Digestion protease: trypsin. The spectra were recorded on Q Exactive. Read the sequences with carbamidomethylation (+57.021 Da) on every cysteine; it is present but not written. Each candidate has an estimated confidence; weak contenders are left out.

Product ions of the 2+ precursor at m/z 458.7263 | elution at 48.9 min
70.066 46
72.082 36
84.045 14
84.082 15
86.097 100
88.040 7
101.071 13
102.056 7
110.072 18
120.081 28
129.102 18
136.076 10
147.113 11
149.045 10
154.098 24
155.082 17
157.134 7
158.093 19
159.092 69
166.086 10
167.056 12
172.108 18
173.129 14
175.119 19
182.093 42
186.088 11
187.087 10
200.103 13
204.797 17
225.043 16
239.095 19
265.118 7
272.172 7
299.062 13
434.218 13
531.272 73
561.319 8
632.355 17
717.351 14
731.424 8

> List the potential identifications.
QAWPGMAR - fairly high, 95%

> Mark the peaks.
175.119 y1 +R, 434.218 y4 +GMA, 531.272 y5 +P, 717.351 y6 +W, 200.103 b2 +QA, 158.093 y1-NH3, 182.093 b2-H2O, 101.071 a1, 172.108 a2, 155.082 int PG, 70.066 P immonium, 84.045 Q-NH3 immonium, 159.092 W immonium

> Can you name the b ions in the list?
b2.

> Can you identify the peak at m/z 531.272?
You are looking at y5 at m/z 531.272, which corresponds to the last 5 residues (PGMAR), charge 1+.

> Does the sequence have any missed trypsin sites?
Missed cleavages: none.